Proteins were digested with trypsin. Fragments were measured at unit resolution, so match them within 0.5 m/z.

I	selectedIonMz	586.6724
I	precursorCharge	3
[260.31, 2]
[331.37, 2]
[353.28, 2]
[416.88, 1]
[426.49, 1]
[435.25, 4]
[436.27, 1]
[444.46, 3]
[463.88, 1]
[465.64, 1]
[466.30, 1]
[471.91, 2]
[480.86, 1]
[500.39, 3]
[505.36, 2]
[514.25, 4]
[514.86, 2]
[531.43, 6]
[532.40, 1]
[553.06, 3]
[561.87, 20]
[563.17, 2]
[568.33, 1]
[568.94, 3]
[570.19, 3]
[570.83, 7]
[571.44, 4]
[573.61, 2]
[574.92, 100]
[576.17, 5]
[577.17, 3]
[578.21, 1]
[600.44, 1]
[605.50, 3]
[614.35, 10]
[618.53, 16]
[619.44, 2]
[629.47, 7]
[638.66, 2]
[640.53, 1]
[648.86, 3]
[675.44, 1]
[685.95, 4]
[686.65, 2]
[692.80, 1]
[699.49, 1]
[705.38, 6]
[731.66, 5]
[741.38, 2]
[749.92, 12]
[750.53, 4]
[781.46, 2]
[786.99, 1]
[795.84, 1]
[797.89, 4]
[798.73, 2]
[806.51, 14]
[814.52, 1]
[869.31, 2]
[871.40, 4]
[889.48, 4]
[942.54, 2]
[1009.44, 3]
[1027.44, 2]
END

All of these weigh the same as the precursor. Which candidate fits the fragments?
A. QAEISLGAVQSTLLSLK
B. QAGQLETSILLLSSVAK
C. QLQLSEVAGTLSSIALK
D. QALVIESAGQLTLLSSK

C.

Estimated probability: 0.99
Fragment ions: 331.37 [y(3)], 444.46 [y(4)], 531.43 [y(5)], 618.53 [y(6)], 731.66 [y(7)], 889.48 [y(9)], 435.25 [b(8)^2+], 570.83 [b(11)^2+], 614.35 [b(12)^2+], 353.28 [b(3)-NH3], 561.87 [b(11)-H2O^2+], 605.50 [b(12)-H2O^2+], 749.92 [b(15)^2+ or y(15)-H2O^2+], 806.51 [b(16)^2+ or y(16)-H2O^2+], 532.40 [y(5) isotope], 619.44 [y(6) isotope]